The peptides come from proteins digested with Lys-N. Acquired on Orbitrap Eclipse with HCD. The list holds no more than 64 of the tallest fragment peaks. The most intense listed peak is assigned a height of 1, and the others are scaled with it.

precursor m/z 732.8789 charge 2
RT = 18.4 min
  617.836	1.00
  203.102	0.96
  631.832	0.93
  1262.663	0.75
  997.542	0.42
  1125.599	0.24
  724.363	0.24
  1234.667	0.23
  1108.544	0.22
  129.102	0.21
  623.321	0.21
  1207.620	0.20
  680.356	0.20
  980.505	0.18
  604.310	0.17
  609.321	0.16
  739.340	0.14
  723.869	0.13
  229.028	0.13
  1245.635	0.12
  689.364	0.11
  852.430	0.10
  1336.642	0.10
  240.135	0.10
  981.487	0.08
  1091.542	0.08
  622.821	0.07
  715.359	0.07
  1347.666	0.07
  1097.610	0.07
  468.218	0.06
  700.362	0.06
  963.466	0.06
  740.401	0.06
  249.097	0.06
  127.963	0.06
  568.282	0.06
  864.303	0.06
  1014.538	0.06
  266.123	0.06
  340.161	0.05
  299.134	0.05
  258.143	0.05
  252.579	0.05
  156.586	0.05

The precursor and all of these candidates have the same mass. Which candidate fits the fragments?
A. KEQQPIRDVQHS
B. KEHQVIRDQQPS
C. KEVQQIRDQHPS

C, peptide KEVQQIRDQHPS.

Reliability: 99%
Fragment ions: 203.10 is y2, 340.16 is y3, 468.22 is y4, 739.34 is y6, 852.43 is y7, 1108.54 is y9, 1207.62 is y10, 604.31 is y10^2, 1336.64 is y11, 258.14 is b2, 997.54 is b8, 1125.60 is b9, 1262.66 is b10, 631.83 is b10^2, 680.36 is b11^2, 963.47 is y8-17, 240.14 is b2-18, 1245.64 is b10-17, 622.82 is b10-18^2, 623.32 is b10-17^2, 1097.61 is a9, 1234.67 is a10, 723.87 is p-18^2, 724.36 is p-17^2, 266.12 is internal-QH